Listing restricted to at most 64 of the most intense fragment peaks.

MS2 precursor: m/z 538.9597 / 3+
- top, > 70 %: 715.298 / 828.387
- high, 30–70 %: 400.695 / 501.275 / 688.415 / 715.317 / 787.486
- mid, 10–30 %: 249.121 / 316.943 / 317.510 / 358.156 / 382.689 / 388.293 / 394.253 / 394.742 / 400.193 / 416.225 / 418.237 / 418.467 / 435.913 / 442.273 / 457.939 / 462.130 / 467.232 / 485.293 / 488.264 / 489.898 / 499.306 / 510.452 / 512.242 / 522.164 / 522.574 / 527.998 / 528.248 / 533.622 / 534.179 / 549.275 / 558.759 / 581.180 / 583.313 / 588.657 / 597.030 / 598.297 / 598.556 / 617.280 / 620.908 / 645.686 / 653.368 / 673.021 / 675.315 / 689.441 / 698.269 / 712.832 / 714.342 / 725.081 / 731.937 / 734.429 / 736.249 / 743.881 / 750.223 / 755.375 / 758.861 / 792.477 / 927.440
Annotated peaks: {"y3": 388.293, "y5": 688.415, "y6": 787.486, "b7": 715.298, "b7^2": 358.156, "b8": 828.387, "y7-NH3^2": 442.273, "b5-H2O": 467.232, "b7-NH3": 698.269, "b10-H2O^2": 512.242}
Putative peptide: AGREADDIVNWLKK (confidence 0.90)
Modified residues: none | Matched intensity: 28% | Bonds covered: 4 of 13 | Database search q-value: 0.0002 | Source protein: Protein disulfide-isomerase (P4hb, P09103) | Residues: 120-133 | Stretches of unproven order: A1-D7, N10-W11, L12-K14

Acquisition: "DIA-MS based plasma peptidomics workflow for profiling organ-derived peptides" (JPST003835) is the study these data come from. Sample organism: Mus musculus. Sample details: material: pancreas; extract: endogenous peptide extract. The peptides went into the measurement without being digested by a protease. Tandem mass spectra were obtained on timsTOF HT.